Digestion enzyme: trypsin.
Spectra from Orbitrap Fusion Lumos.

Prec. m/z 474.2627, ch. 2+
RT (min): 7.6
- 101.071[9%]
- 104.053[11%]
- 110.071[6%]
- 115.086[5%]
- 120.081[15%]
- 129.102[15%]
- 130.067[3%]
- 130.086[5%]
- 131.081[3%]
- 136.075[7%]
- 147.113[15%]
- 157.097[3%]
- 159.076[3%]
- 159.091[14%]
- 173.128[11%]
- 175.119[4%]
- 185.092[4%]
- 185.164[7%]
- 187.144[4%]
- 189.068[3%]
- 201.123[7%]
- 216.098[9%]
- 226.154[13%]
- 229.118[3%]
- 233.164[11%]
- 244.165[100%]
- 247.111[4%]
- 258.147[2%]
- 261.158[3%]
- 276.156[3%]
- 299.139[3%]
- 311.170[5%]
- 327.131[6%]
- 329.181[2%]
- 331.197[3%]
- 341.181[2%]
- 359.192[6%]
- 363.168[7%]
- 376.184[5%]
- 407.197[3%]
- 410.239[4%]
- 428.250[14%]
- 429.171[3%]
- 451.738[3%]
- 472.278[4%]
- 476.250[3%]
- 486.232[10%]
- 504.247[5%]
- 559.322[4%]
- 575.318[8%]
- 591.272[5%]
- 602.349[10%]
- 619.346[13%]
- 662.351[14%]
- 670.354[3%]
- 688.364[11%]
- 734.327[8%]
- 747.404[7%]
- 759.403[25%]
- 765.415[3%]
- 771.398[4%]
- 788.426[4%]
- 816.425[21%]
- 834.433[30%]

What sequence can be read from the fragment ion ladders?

With m/z 474.2627 and charge 2+, the precursor has a neutral mass of 946.511 Da.

y-ion ladder, read starting at the C-terminus, from H2O plus a proton (19.018):
y1 147.113: +128.095 = K
y2 244.165: +97.052 = P
y3 359.192: +115.027 = D
y4 472.278: +113.086 = L/I
y5 619.346: +147.068 = F
y6 747.404: +128.058 = Q
y7 834.433: +87.029 = S
Last y -> MH+ (whole peptide): 113.09 = L/I

With a proton (1.007) as the starting point, the b ladder from the N-terminus reads:
b2 201.123: +200.116 = a gap, perhaps L/I + S, or T + V
b3 329.181: +128.058 = Q
b4 476.250: +147.069 = F

The peptide matched here is ISQFIDPK; its mass is calculated as 946.512 Da. These steps cannot tell L from I.

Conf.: 99%
Matched peaks: 244.165 y2, 834.433 y7, 816.425 y7-H2O, 129.102 y1-H2O, 120.081 imm F, 147.113 y1, 226.154 y2-H2O, 619.346 y5, 173.128 a2, 233.164 int. FI-CO, 216.098 int. SQ, 101.071 imm Q, 201.123 b2, 363.168 int. SQF, 747.404 y6, 359.192 y3, 130.086 y1-NH3, 376.184 int. FID, 504.247 int. QFID, 311.170 b3-H2O, 472.278 y4, 261.158 int. FI, 229.118 int. ID, 476.250 b4, 341.181 y3-H2O, 329.181 b3